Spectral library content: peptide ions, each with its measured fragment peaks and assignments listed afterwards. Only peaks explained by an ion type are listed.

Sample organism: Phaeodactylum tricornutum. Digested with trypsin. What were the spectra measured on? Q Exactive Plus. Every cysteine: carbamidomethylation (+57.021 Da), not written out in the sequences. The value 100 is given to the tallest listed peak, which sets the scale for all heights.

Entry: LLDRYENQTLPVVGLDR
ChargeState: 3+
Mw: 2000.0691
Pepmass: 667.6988
MZ: [143.118, 158.092, 169.133, 171.113, 175.119, 187.144, 197.128, 199.180, 201.123, 215.139, 227.176, 229.118, 273.119, 296.195, 378.224, 460.253, 558.277, 559.322, 658.392, 738.421, 755.441, 790.413, 830.454, 868.526, 904.452, 969.583, 1032.515, 1115.547, 1133.560, 1218.646, 1246.645]
I: [7, 4, 18, 5, 28, 5, 14, 15, 5, 3, 6, 3, 4, 4, 9, 13, 6, 23, 9, 4, 100, 10, 6, 6, 11, 3, 6, 13, 8, 8, 6]
assignment: ["internal GL-28", "y1-17", "internal PV-28", "internal GL", "y1", "internal TL-28", "internal PV", "a2", "internal LD-28", "internal TL", "b2", "internal LD", "y2-17", "internal PVV", "y7^2", "y4", "b9-18^2", "y5", "y6", "y7-17", "y7", "b6", "y14^2", "y8", "b7", "y9", "b8", "b9-18", "b9", "a10", "b10"]
P(correct): 0.99

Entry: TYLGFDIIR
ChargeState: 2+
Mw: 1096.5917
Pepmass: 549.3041
MZ: [86.097, 120.080, 136.075, 143.117, 158.091, 171.112, 175.118, 199.180, 227.174, 237.122, 249.159, 263.102, 265.117, 271.175, 277.154, 288.202, 320.123, 401.285, 433.206, 516.312, 663.379, 720.400, 816.454, 833.483]
I: [40, 10, 22, 3, 2, 1, 15, 1, 1, 100, 4, 2, 23, 3, 1, 2, 5, 13, 5, 5, 5, 38, 1, 41]
assignment: ["Imm-L/I", "Imm-F", "Imm-Y", "internal LG-28", "y1-17", "internal LG", "y1", "internal II-28", "internal II", "a2", "internal YL-28", "internal FD", "b2", "y2-17", "internal YL", "y2", "internal GFD", "y3", "internal LGFD", "y4", "y5", "y6", "y7-17", "y7"]
P(correct): 0.99

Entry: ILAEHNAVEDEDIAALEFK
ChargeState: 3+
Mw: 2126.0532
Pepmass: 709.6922
MZ: [147.112, 157.132, 185.127, 199.179, 201.122, 217.080, 227.065, 227.174, 229.116, 243.131, 245.075, 252.108, 256.164, 276.169, 294.179, 300.153, 314.169, 323.143, 338.144, 360.101, 371.190, 375.196, 385.206, 405.211, 422.211, 423.221, 452.185, 489.142, 536.307, 564.311, 607.341, 678.375, 721.396, 749.390, 791.462, 848.458, 906.488, 977.502, 1035.529, 1150.556, 1279.596, 1336.593]
I: [20, 16, 21, 65, 16, 10, 16, 28, 8, 13, 28, 11, 13, 8, 63, 7, 10, 6, 10, 16, 8, 8, 13, 27, 6, 21, 15, 7, 32, 11, 43, 100, 7, 48, 22, 33, 26, 14, 7, 10, 11, 28]
assignment: ["y1", "internal LA-28", "internal LA", "a2", "internal VE-28", "internal ED-28", "internal ED-18", "b2", "internal VE", "internal LE", "internal ED", "internal HN", "internal IAA", "y2-18", "y2", "internal AVE", "internal LAE", "internal HNA", "internal AEH", "internal DED", "internal DIAA", "b7^2", "internal AALE", "y3-18", "internal HNAV", "y3", "internal AEHN", "internal EDED", "y4", "b5", "y5", "y6", "a7", "b7", "y7", "b8", "y8", "b9", "y9", "y10", "y11", "b12"]
P(correct): 0.99